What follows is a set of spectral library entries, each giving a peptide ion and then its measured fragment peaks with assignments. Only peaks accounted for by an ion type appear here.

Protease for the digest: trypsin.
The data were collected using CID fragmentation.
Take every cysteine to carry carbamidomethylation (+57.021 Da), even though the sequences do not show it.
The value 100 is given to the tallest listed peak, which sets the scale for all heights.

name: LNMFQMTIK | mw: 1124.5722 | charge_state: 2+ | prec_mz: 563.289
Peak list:
(86.096 100) (immonium L/I)
(104.052 5) (immonium M)
(130.085 25) (y1-NH3)
(147.114 14) (y1)
(200.138 22) (a2)
(228.133 89) (b2)
(260.196 27) (y2)
(342.146 4) (b3-NH3)
(359.171 9) (b3)
(361.242 7) (y3)
(449.722 10) (y7^2)
(489.211 3) (b4-NH3)
(492.283 3) (y4)
(554.784 19) (precursor-NH3^2)
(620.336 13) (y5)
(634.294 2) (b5)
(747.325 4) (b6-H2O)
(765.346 9) (b6)
(767.406 26) (y6)
(898.447 54) (y7)
(995.469 10) (y8-NH3)
(1012.484 18) (y8)
Probability correct: 90%